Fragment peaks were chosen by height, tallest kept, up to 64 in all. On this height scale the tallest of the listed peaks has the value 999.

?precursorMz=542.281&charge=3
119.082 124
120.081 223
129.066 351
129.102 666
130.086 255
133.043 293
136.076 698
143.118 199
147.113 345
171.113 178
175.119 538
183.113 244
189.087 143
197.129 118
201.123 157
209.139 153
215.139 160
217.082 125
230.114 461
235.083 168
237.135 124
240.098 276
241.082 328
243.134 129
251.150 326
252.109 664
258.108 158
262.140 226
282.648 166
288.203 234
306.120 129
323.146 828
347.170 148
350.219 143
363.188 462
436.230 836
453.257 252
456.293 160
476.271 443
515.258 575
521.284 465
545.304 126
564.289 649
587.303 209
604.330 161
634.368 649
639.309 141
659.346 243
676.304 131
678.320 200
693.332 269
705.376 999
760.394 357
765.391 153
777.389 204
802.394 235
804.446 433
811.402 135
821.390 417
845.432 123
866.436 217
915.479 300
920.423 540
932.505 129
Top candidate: NHALQEQVTQLTDK
Confidence in the match: confident, 99%
Elemental formula: C68H113N21O25
Monoisotopic mass: 1623.8216 Da
Share of listed intensity explained: 55%
Backbone bonds with an ion: 12 of 13
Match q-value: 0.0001
From protein: Early endosome antigen 1 (eea1, A0A8C4NWS6)
Location: 559-572
Taxon: Dicentrarchus labrax
Neutral mass: 1623.821 Da
Fragment annotation:
147.113: y1
262.140: y2
363.188: y3
476.271: y4
604.330: y5
705.376: y6
804.446: y7
932.505: y8
252.109: b2
323.146: b3
436.230: b4
564.289: b5
282.648: b5++
693.332: b6
347.170: b6++
821.390: b7
129.102: y1-H2O
130.086: y1-NH3
587.303: y5-NH3
915.479: y8-NH3
235.083: b2-NH3
306.120: b3-NH3
676.304: b6-NH3
183.113: internal VT-H2O
189.087: internal TD-CO
197.129: internal LT-H2O
201.123: internal VT
215.139: internal LT
217.082: internal TD
230.114: internal TQ
240.098: internal QE-H2O
258.108: internal QE

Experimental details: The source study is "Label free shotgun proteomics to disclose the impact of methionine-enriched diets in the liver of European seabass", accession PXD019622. The sample derives from Dicentrarchus labrax. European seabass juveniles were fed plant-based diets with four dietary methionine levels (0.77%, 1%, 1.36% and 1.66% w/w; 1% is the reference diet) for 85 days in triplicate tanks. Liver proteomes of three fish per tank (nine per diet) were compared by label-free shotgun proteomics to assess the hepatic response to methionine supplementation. Conditions of this sample: material: liver; time: 85 days of feeding. Digested with trypsin. The measurements were made on Q Exactive.